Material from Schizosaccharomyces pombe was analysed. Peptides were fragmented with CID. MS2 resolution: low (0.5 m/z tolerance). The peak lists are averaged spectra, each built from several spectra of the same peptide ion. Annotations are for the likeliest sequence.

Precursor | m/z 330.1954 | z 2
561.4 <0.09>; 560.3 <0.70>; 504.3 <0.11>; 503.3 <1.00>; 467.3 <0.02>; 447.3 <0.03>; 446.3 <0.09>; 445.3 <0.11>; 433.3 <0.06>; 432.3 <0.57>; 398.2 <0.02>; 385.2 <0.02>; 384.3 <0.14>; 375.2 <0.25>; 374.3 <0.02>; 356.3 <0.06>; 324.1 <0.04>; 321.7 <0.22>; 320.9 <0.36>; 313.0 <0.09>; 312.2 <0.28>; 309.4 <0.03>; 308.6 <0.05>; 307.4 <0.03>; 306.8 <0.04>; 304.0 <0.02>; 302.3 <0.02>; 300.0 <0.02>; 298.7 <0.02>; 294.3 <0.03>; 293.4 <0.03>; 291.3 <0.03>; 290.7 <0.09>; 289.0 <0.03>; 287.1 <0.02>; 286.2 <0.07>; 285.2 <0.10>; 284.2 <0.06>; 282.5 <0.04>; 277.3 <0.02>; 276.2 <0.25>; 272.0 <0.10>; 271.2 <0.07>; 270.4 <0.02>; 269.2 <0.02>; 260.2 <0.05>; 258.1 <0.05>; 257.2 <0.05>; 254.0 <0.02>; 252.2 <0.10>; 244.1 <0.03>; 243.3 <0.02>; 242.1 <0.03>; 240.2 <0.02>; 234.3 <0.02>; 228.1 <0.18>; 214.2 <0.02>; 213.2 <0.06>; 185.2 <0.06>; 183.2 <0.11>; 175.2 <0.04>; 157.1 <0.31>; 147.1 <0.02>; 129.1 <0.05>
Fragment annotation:
y1	175.2
y2	276.2
y3	375.2
y4	432.3
y5	503.3
y5(2+)	252.2
y6	560.3
b2	157.1
b3	228.1
b4	285.2
b5	384.3
b6-18	467.3
a2	129.1
precursor-18(2+)	320.9
b5 13C	385.2
y4 13C	433.3
y5 13C	504.3
y6 13C	561.4
ID: VGAGVTR - 99%
Monoisotopic mass: 658.3762 Da | Bond coverage: 6 of 6 | Taxon: Schizosaccharomyces pombe